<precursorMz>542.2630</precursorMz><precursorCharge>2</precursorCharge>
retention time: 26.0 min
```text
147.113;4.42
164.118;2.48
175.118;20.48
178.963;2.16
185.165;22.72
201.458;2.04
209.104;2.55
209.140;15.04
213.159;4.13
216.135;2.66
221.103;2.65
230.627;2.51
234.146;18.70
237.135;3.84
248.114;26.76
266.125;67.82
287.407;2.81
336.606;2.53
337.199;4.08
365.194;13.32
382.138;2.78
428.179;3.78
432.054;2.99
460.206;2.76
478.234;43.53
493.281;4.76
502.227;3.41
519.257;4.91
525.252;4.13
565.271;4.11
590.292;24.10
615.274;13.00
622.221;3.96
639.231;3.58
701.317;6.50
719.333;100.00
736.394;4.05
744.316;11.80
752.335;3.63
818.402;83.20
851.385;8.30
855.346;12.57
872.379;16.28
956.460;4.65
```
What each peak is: y1 at 175.118, y4 at 519.257, y5 at 590.292, y6 at 719.333, y7 at 818.402, y8++ at 478.234, b3 at 266.125, b4 at 365.194, b6 at 565.271, y4-NH3 at 502.227, y6-H2O at 701.317, b3-H2O at 248.114, a4 at 337.199, internal AH at 209.104, internal HV-CO at 209.140, internal HV at 237.135
Peptide call: GAHVEANTER 0.99
Chemical formula: C43H70N16O17
Monoisotopic mass: 1082.5105 Da
Bonds covered: 6 of 9
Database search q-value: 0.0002
Measured neutral mass: 1082.511 Da
Residues whose order the peaks leave open: G1-A2, N7-E9

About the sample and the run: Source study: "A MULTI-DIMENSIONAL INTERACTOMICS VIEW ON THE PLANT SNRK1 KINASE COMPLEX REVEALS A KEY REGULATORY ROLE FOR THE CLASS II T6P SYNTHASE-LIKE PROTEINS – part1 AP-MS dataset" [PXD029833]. The biological source of the sample is Arabidopsis thaliana. Cleavage enzyme: trypsin.